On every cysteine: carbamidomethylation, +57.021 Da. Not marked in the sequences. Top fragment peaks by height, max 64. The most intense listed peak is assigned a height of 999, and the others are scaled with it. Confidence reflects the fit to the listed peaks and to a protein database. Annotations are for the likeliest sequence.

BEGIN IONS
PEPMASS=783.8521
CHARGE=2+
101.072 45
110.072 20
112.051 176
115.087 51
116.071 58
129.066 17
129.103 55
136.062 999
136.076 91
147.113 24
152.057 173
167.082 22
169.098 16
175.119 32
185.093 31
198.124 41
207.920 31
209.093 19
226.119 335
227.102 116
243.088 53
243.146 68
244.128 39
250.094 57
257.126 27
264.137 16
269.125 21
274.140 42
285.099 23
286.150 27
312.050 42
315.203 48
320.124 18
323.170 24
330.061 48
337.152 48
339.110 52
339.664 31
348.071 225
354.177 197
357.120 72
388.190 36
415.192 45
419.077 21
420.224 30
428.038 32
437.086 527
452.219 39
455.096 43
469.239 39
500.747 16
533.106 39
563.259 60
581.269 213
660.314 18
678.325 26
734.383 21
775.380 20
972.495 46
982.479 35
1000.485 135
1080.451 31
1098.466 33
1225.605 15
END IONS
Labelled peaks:
116.071,y1
244.128,y2
469.239,y4
286.150,b2
415.192,b3
1098.466,b9
226.119,y2-H2O
227.102,y2-NH3
354.177,y3-H2O
269.125,b2-NH3
581.269,b5-H3PO4
678.325,b6-H3PO4
339.664,b6-H3PO4²⁺
388.190,b7-H3PO4²⁺
1000.485,b9-H3PO4
1080.451,b9-H2O
500.747,b9-H3PO4²⁺
101.072,Imm-Q
Putative IDs:
- EREPS[+79.9663]PPPQPQQP	99%
Mods: phosphorylation on S5 | Calculated monoisotopic mass: 1565.6875 Da | Backbone bonds with an ion: 5 of 12 | Protein's organism: Neurospora crassa | Neutral mass: 1565.690 Da

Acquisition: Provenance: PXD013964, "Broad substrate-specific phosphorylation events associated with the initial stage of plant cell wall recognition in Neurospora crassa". Source species: Neurospora crassa. Digestion of the proteins employed trypsin. Spectra from Q Exactive.